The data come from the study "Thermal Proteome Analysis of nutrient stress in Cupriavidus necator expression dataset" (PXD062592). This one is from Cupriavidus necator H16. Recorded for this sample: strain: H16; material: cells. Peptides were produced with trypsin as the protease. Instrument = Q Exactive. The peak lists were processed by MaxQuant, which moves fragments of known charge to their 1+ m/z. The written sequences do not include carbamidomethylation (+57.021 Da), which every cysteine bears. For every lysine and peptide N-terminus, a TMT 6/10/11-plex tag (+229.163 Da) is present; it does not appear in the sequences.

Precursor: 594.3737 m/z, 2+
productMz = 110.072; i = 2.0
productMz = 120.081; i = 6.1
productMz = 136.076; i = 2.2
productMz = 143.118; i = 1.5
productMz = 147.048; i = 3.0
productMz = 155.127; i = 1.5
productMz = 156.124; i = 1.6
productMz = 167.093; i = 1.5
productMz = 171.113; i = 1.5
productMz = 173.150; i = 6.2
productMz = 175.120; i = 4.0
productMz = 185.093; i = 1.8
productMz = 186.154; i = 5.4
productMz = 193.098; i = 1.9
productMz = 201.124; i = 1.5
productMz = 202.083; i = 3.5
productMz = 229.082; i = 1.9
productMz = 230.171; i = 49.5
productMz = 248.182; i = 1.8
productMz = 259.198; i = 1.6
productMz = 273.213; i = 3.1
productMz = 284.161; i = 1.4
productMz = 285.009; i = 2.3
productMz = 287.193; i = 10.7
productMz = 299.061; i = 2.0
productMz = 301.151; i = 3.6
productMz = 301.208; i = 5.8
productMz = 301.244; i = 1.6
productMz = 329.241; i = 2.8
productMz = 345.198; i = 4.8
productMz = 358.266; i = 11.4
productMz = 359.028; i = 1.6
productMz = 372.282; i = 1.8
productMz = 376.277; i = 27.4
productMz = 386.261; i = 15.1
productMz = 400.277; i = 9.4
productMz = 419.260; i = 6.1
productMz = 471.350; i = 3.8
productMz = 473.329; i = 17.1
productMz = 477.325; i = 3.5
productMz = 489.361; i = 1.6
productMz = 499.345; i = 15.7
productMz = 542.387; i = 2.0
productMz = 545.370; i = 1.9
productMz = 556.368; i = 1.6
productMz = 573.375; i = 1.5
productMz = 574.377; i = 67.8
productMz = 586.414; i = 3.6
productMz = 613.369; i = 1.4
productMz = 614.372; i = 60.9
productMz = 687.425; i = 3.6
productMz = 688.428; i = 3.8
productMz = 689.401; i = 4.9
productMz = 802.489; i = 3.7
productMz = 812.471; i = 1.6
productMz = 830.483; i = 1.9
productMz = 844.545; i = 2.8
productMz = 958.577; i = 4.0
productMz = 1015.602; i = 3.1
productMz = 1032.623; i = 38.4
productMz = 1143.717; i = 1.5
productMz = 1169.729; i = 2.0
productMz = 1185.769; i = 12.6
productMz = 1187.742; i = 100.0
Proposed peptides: {"GVLDPTK": "leaning", "GVIDPTK": "doubtful"}
What each peak is (top candidate):
ion	m/z
y1	376.277
y2	477.325
y3	574.377
y4	689.401
y5	802.489
b1	287.193
b2	386.261
b3	499.345
b4	614.372
b6	812.471
y3-H2O	556.368
a1	259.198
a2	358.266
a3	471.350
precursor	1187.742
cleaved tag	230.171